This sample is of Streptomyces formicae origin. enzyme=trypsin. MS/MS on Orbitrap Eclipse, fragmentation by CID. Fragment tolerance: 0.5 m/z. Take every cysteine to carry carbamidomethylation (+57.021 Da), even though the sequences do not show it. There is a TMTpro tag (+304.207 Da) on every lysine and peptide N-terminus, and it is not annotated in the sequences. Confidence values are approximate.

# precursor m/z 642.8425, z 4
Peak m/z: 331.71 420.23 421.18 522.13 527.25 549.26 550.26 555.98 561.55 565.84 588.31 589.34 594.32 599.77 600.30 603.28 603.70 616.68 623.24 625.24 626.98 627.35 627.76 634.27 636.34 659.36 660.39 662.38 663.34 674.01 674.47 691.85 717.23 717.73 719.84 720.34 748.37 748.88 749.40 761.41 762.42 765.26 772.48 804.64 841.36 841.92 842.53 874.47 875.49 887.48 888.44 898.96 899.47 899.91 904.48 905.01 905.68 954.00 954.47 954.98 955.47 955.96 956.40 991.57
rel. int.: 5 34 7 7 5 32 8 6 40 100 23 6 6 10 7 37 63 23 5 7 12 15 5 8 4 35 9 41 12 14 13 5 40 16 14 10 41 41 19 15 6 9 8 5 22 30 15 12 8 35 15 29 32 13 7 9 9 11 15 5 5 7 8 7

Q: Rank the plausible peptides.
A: DPAALDWGGHRVDIVIESTGR, 99%

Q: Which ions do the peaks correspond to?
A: 331.71: y6(2+); 420.23: y4 or b1; 549.26: y5; 550.26: y5 13C; 561.55: y15(3+); 565.84: b13(3+) or b8(2+); 588.31: b3; 589.34: b3 13C; 599.77: y16(3+); 603.70: b14(3+); 659.36: b4; 660.39: b4 13C; 662.38: y6; 663.34: y6 13C; 691.85: y12(2+); 717.23: y20(3+) or b17(3+); 719.84: y13(2+); 748.37: y14(2+); 761.41: y7; 762.42: y7 13C; 772.48: b5; 841.92: y15(2+); 874.47: y8; 875.49: y8 13C; 887.48: b6; 888.44: b6 13C; 898.96: y16(2+); 904.48: b14(2+); 954.47: b15(2+); 955.96: y17(2+)

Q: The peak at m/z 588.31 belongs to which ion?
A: The peak at m/z 588.31 is assigned to b3, which represents the first 3 residues (DPA), charge 1+.

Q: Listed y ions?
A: y5, y6, y7, y8, y12, y13, y14, y15, y16 and y17.

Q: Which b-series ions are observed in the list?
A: b3, b4, b5, b6, b14 and b15.

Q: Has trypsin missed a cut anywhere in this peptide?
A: The number of missed sites is 1: after R11.